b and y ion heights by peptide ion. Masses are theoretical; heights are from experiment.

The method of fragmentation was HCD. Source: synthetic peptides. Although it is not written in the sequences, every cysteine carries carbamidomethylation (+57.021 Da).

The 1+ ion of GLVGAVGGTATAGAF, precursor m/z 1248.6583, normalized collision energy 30
270.18 102 b(3)
327.20 226 b(4)
365.18 98 y(4)
398.24 999 b(5)
466.23 225 y(5)
497.31 376 b(6)
537.27 107 y(6)
554.33 193 b(7)
712.40 200 b(9)
752.36 157 y(9)
783.44 110 b(10)
851.43 104 y(10)
884.48 117 b(11)
955.52 83 b(12)
1012.54 75 b(13)
1083.58 123 b(14)

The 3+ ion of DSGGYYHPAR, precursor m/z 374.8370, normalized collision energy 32
172.11 52 y(3)++
175.12 337 y(1)
203.07 78 b(2)
240.64 218 y(4)++
246.16 59 y(2)
322.17 100 y(5)++
343.21 999 y(3)
403.70 43 y(6)++
432.21 61 y(7)++
460.72 76 y(8)++
480.27 409 y(4)
504.24 8 y(9)++
643.33 267 y(5)
806.39 36 y(6)
863.42 7 y(7)

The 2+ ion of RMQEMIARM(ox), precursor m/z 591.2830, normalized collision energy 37
166.05 315 y(1)
273.13 64 b(4)++
288.15 70 b(2)
338.65 33 b(5)++
393.19 24 y(3)
416.21 112 b(3)
506.28 21 y(4)
508.76 732 b(8)++
545.25 894 b(4)
637.32 89 y(5)
676.29 999 b(5)
766.36 37 y(6)
789.37 814 b(6)
860.41 738 b(7)
894.42 40 y(7)
1016.51 53 b(8)
1025.46 40 y(8)

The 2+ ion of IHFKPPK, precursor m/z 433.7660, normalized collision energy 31
147.11 59 y(1)
244.17 133 y(2)
251.15 502 b(2)
312.19 40 b(5)++
341.22 999 y(3)
360.71 18 b(6)++
377.22 779 y(6)++
398.22 90 b(3)
469.31 85 y(4)
526.31 20 b(4)
616.38 294 y(5)
623.37 16 b(5)
753.44 43 y(6)

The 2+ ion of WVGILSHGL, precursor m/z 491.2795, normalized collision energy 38
132.10 95 y(1)
286.15 101 b(2)
326.18 999 y(3)
343.18 104 b(3)
413.21 505 y(4)
456.26 49 b(4)
526.30 229 y(5)
639.38 52 y(6)
696.40 394 y(7)
795.47 111 y(8)

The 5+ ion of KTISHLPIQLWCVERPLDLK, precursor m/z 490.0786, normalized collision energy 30
147.11 253 y(1)
260.20 735 y(2)
284.17 52 b(5)++
340.21 31 b(9)+++
340.71 89 b(6)++
371.23 32 y(6)++
377.21 57 y(9)+++
389.23 240 b(7)++
445.78 419 b(8)++
485.29 267 y(8)++
509.81 696 b(9)++
565.31 999 y(9)++
566.35 303 b(10)++
567.32 189 b(5)
585.36 31 y(5)
658.34 417 y(10)++
680.41 238 b(6)
714.89 165 y(11)++
741.46 40 y(6)
890.55 87 b(8)
969.57 49 y(8)
1018.60 40 b(9)
1129.60 65 y(9)

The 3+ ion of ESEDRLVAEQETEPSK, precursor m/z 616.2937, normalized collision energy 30
147.11 208 y(1)
217.08 123 b(2)
234.14 120 y(2)
331.20 999 y(3)
365.67 38 b(6)++
409.70 51 y(7)++
460.24 116 y(4)
474.22 45 y(8)++
561.29 536 y(5)
615.81 735 y(11)++
690.33 605 y(6)
693.86 74 y(12)++
730.34 158 b(6)
751.38 109 y(13)++
815.90 274 y(14)++
818.39 371 y(7)
829.41 192 b(7)
859.42 211 y(15)++
900.44 191 b(8)
947.43 184 y(8)
1018.47 353 y(9)
1029.48 191 b(9)

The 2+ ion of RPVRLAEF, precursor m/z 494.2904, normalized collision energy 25
166.09 376 y(1)
254.16 78 b(2)
255.17 103 b(4)++
295.13 57 y(2)
311.71 65 b(5)++
347.23 102 b(6)++
366.17 26 y(3)
411.75 999 b(7)++
416.24 109 y(7)++
831.47 608 y(7)

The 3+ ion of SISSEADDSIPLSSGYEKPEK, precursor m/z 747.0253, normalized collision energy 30
147.11 66 y(1)
187.11 19 y(3)++
201.12 443 b(2)
288.16 100 b(3)
373.21 166 y(3)
501.30 91 y(4)
512.75 20 y(9)++
569.29 21 y(10)++
617.82 429 y(11)++
630.35 45 y(5)
775.39 43 y(14)++
805.32 61 b(8)
832.90 35 y(15)++
850.43 73 y(7)
868.42 107 y(16)++
932.94 43 y(17)++
937.46 122 y(8)
976.46 68 y(18)++
982.46 38 b(19)++
1019.98 182 y(19)++
1024.49 180 y(9)
1137.58 56 y(10)
1234.63 999 y(11)
1347.72 37 y(12)
1434.75 28 y(13)
1549.77 24 y(14)